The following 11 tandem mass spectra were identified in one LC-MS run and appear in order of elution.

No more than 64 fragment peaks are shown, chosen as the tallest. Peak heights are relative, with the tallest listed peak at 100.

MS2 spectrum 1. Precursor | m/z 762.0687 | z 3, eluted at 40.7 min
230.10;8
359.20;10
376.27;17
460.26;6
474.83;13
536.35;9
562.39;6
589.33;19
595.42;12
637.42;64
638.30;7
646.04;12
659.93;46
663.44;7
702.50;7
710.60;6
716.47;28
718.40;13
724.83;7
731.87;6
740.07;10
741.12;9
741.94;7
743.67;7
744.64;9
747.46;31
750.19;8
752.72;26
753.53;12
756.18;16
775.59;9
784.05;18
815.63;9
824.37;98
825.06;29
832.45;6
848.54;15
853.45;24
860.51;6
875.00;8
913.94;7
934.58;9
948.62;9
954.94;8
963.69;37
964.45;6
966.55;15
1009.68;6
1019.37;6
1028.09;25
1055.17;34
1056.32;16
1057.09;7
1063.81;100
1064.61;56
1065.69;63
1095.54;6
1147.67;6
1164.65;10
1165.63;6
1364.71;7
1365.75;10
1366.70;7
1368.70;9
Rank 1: (tmt)-ETEENK(tmt)ELTDTC(cam)K(tmt)
Probability correct: 0.99
Other contenders: none
Neutral mass: 2283.184 Da | Order taken from the database: T9-D10
Annotated peaks: y1 376.27, y2 536.35, y3 637.42, y5 853.45, y6 966.55, y7 1095.54, y9^2 784.05, y10^2 848.54, y12^2 963.69, b1 359.20, b2 460.26, b3 589.33, b4 718.40, b5 832.45, b6^2 595.42, b7^2 659.93, b8^2 716.47, b10^2 824.37, b11^2 875.00, y6-H2O^2 474.83, b10-H2O^2 815.63, precursor-H2O^3 756.18, y3+i 638.30

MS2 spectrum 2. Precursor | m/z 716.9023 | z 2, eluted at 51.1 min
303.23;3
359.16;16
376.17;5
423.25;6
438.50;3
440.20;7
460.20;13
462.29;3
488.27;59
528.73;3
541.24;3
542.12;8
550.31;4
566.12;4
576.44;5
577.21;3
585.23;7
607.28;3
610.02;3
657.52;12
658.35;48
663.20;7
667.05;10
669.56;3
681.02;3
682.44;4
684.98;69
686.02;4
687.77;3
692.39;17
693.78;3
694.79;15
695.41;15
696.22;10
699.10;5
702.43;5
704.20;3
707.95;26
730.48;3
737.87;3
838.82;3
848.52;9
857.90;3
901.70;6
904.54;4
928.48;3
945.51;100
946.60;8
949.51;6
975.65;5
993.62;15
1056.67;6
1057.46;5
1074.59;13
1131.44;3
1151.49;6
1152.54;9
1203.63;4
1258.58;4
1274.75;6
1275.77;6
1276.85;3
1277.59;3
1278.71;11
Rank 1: (tmt)-EEPPPLTPPAR
Probability correct: 0.99
Other contenders: none
Neutral mass: 1431.790 Da | Order taken from the database: P5-L6, P8-A10
Annotated peaks: y4 440.20, y5 541.24, y7^2 376.17, y8 848.52, y9 945.51, y10 1074.59, b1 359.16, b2 488.27, b3 585.23, b4 682.44, b7 993.62, b10 1258.58, y4-NH3 423.25, y9-NH3 928.48, a2 460.20, precursor-H2O^2 707.95, y9+i 946.60

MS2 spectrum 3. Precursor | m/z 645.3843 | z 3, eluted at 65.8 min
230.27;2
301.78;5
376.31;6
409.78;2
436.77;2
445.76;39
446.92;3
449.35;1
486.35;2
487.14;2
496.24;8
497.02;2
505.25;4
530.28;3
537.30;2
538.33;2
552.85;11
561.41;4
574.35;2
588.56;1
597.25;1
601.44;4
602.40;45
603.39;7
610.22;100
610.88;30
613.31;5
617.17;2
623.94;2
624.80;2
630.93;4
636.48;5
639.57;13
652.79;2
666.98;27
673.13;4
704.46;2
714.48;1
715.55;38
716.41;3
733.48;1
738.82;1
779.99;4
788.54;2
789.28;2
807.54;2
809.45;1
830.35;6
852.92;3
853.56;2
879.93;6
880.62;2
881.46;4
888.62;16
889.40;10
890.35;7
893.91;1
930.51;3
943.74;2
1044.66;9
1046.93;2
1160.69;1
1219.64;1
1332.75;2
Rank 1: (tmt)-SK(tmt)TDTLDLPEK(tmt)
Probability correct: 0.99
Other contenders: none
Neutral mass: 1933.131 Da | Order taken from the database: S1-K2, T3-D4
Annotated peaks: y1 376.31, y2 505.25, y3 602.40, y3^2 301.78, y5 830.35, y6 943.74, y7 1044.66, y9^2 630.93, b4^2 445.76, b5^2 496.24, b6^2 552.85, b7^2 610.22, b8 1332.75, b8^2 666.98, b10^2 779.99, b7-H2O^2 601.44, y4 or b9^2 715.55, precursor-H2O^3 639.57, y3+i 603.39

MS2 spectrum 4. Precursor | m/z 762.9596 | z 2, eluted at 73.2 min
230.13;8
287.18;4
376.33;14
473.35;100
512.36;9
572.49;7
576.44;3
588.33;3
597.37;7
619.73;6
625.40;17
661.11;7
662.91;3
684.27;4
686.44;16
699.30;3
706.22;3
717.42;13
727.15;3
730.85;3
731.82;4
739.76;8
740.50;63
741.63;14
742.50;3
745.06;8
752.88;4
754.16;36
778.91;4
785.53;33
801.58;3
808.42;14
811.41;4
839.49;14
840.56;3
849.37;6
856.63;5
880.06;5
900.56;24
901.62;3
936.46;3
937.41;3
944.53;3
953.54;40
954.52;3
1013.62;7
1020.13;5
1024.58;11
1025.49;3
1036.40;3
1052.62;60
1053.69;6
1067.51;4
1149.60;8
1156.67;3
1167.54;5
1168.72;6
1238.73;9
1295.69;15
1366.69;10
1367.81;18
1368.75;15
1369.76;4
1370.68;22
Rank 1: (tmt)-GPQIDVNVPK(tmt)
Probability correct: 0.99
Other contenders: none
Neutral mass: 1523.905 Da | Order taken from the database: P2-Q3
Annotated peaks: y1 376.33, y2 473.35, y3 572.49, y4 686.44, y5 785.53, y6 900.56, y7 1013.62, y9 1238.73, b1 287.18, b3 512.36, b4 625.40, b5 740.50, b6 839.49, b7 953.54, b8 1052.62, b9 1149.60, b7-NH3 936.46, a4 597.37, a8 1024.58, precursor-H2O^2 754.16, b5+i 741.63, b6+i 840.56, y6+i 901.62, b7+i 954.52, b8+i 1053.69

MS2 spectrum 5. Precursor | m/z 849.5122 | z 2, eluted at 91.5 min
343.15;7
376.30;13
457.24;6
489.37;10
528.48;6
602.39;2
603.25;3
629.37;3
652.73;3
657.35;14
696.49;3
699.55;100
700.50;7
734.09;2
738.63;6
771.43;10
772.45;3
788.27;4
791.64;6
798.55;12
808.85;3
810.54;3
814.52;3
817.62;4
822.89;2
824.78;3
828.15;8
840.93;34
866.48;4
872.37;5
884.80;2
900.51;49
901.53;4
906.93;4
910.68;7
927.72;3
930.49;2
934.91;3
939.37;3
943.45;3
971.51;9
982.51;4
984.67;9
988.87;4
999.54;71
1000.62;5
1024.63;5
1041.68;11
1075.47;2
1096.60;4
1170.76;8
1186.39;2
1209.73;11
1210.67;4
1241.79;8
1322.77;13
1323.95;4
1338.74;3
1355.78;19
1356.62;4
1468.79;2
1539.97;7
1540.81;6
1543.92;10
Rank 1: (tmt)-INAENEVPILK(tmt)
Probability correct: 0.99
Other contenders: none
Neutral mass: 1697.010 Da | Order taken from the database: none
Annotated peaks: y1 376.30, y2 489.37, y3 602.39, y4 699.55, y5 798.55, y6 927.72, y7 1041.68, y8 1170.76, y9 1241.79, y10 1355.78, b1 343.15, b2 457.24, b3 528.48, b4 657.35, b5 771.43, b6 900.51, b7 999.54, b8 1096.60, b9 1209.73, b10 1322.77, y6-NH3 910.68, y7-NH3 1024.63, y10-NH3 1338.74, b7-NH3 982.51, a4 629.37, a7 971.51, precursor-H2O^2 840.93, y4+i 700.50, b5+i 772.45, b6+i 901.53, b7+i 1000.62, b9+i 1210.67, b10+i 1323.95, y10+i 1356.62

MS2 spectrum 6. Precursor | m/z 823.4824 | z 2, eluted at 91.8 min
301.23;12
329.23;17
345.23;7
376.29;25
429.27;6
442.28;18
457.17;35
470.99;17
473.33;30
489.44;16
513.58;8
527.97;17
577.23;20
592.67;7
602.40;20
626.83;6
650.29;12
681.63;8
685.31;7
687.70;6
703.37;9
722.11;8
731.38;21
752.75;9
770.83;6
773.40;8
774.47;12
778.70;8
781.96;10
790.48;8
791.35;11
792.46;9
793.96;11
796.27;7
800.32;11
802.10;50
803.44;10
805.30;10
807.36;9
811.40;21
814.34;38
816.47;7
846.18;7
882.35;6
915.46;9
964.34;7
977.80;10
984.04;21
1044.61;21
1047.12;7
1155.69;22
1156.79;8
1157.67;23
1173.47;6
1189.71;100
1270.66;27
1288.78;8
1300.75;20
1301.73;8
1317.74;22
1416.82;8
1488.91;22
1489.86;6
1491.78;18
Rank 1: (tmt)-VQPMTEELLK(tmt)
Probability correct: 0.99
Other contenders: none
Neutral mass: 1644.950 Da | Order taken from the database: P3-M4, T5-E6
Annotated peaks: y1 376.29, y2 489.44, y3 602.40, y4 731.38, y8 1189.71, y9 1317.74, b1 329.23, b2 457.17, b4 685.31, b6 915.46, b7 1044.61, b8 1157.67, b9 1270.66, y9-NH3 1300.75, a1 301.23, a2 429.27, precursor-H2O^2 814.34, y9-NH3+i 1301.73

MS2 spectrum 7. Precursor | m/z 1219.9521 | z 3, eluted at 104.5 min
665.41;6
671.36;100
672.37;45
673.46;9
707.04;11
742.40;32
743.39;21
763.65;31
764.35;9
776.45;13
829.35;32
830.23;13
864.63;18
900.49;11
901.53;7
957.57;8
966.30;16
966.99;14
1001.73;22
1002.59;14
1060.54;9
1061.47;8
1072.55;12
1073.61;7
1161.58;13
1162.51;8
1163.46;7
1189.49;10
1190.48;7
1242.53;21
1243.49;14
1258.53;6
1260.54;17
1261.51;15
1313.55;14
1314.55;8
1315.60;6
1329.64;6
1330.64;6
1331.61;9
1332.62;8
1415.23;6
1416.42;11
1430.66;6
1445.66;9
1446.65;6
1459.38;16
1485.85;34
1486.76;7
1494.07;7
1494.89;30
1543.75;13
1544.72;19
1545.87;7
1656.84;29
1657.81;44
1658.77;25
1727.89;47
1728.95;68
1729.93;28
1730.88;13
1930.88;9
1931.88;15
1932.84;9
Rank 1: (tmt)-VLSSC(cam)PQAGEATLLAPSTEAGGGLTC(cam)ASAPQGTLR
Probability correct: 0.99
Other contenders: none
Neutral mass: 3656.834 Da | Order taken from the database: V1-C5, P6-A8, G9-E10, P16-A20, G23-L24, P30-R35
Annotated peaks: y6 671.36, y7 742.40, y8 829.35, y9 900.49, y10 1060.54, y11 1161.58, y13 1331.61, y15 1445.66, y20 1930.88, y20^2 966.30, y21^2 1001.73, b5 776.45, b8 1072.55, b10 1258.53, b11 1329.64, b11^2 665.41, b12 1430.66, b13 1543.75, b14 1656.84, b15 1727.89, b27^2 1415.23, b29^2 1494.07, y13-H2O 1313.55, y6+i 672.37, y8+i 830.23, y9+i 901.53, b8+i 1073.61, y11+i 1162.51, y13-H2O+i 1314.55, b11+i 1330.64, y13+i 1332.62, y15+i 1446.65

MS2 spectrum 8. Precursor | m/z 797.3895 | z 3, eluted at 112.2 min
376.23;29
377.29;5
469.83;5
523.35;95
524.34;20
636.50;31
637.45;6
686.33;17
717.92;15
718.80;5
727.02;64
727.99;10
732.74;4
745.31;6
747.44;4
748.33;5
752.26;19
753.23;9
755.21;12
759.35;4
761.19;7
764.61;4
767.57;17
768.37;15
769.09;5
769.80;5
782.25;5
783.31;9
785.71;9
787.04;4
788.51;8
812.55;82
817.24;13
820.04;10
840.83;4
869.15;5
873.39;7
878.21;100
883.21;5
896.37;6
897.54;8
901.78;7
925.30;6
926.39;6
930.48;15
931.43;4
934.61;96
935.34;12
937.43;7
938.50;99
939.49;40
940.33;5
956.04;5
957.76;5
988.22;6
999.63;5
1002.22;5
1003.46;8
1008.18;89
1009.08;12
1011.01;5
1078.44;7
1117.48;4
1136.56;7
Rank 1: (tmt)-C(cam)AQYWPTDDQEMLFK(tmt)
Probability correct: 0.99
Other contenders: none
Neutral mass: 2389.147 Da | Order taken from the database: C1-Y4, P6-T7, D8-E11
Annotated peaks: y1 376.23, y2 523.35, y3 636.50, y4 767.57, y10^2 727.02, y11^2 820.04, b4 752.26, b5 938.50, b7 1136.56, b11^2 812.55, b12^2 878.21, b13^2 934.61, b14^2 1008.18, y10-H2O^2 717.92, y1+i 377.29, y2+i 524.34, y3+i 637.45, b4+i 753.23, b5+i 939.49

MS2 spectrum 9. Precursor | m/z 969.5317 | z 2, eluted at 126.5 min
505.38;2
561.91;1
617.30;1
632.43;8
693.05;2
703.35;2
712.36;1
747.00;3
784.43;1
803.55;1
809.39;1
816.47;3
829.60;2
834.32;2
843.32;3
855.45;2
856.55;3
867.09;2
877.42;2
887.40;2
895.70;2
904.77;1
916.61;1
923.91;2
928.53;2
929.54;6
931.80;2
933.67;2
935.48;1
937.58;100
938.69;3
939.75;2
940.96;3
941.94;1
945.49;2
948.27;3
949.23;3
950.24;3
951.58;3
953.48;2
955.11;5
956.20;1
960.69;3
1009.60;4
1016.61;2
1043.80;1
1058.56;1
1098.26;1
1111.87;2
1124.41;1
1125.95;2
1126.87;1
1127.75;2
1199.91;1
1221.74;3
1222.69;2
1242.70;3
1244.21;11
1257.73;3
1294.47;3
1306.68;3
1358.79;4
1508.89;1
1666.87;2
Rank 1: (tmt)-SLSDALISLQM(ox)VYPR
Probability correct: 0.90
Other contenders: none
Neutral mass: 1937.049 Da | Order taken from the database: S1-D4, M11-Y13, P14-R15
Annotated peaks: y6 809.39, y8 1009.60, y8^2 505.38, y11 1306.68, b4 632.43, b5 703.35, b6 816.47, b7 929.54, b8 1016.61, b10 1257.73, b13 1666.87, precursor-H2O^2 960.69

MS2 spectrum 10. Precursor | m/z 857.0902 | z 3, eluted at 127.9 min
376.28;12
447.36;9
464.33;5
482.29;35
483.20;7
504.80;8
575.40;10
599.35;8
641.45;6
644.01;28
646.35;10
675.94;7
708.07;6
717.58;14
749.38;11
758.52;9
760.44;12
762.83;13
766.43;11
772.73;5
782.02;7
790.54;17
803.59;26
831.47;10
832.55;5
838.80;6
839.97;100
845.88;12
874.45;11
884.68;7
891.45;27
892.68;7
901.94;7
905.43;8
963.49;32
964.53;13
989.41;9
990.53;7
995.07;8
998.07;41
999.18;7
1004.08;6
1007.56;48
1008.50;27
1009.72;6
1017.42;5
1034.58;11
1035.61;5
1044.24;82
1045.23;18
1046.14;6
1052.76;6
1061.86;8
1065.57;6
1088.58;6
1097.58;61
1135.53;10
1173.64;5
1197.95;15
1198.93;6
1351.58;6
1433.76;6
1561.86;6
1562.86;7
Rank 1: (tmt)-SVNEVM(ox)EWMNNVMNAQAK(tmt)
Probability correct: 0.85
Other contenders: other 0.15
Neutral mass: 2568.249 Da | Order taken from the database: S1-V5, W8-M9
Annotated peaks: y1 376.28, y2 447.36, y3 575.40, y4 646.35, y5 760.44, y6 891.45, b5 758.52, b6 905.43, b7 1034.58, b9 1351.58, b11^2 790.54, b12^2 839.97, b15^2 998.07, b17^2 1097.58, y6-NH3 874.45, b7-NH3 1017.42, b17-H2O^2 1088.58, b15-H2O^2 or b15-NH3^2 989.41, b7+i 1035.61

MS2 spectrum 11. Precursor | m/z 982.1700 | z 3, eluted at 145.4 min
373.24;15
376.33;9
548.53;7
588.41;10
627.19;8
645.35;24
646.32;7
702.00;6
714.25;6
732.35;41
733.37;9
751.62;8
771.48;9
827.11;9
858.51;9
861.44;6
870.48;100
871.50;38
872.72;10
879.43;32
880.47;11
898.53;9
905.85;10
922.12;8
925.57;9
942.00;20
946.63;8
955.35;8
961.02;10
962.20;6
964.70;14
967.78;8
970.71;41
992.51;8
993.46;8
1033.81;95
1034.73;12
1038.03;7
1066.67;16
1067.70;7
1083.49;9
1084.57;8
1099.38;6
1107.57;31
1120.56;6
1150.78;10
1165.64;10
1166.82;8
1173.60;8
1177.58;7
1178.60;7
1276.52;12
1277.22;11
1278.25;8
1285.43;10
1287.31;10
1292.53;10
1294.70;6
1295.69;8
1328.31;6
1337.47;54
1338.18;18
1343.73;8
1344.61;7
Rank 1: (tmt)-GEGQGLVPVVEC(cam)VVDGQLFSGSQTPR
Probability correct: 0.99
Other contenders: none
Neutral mass: 2943.488 Da | Order taken from the database: G1-L6, P8-V9, C12-V14, S22-Q23, P25-R26
Annotated peaks: y3 373.24, y5 588.41, y6 645.35, y7 732.35, y8 879.43, y9 992.51, y10 1120.56, y11 1177.58, y12 1292.53, y19^2 1038.03, b6 771.48, b7 870.48, b9 1066.67, b10 1165.64, b11 1294.70, b14^2 827.11, b18^2 1033.81, b19^2 1107.57, b20^2 1150.78, b24^2 1337.47, y8-H2O 861.44, b24-H2O^2 1328.31, y6+i 646.32, y7+i 733.37, b7+i 871.50, y8+i 880.47, b9+i 1067.70, b10+i 1166.82

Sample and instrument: The origin of the sample is Homo sapiens. Recorded for this sample: fraction: 5. Protein cleavage by trypsin. Fragmentation was carried out by CID, with Orbitrap Fusion Lumos as the instrument. MS2 resolution: low (0.5 m/z tolerance).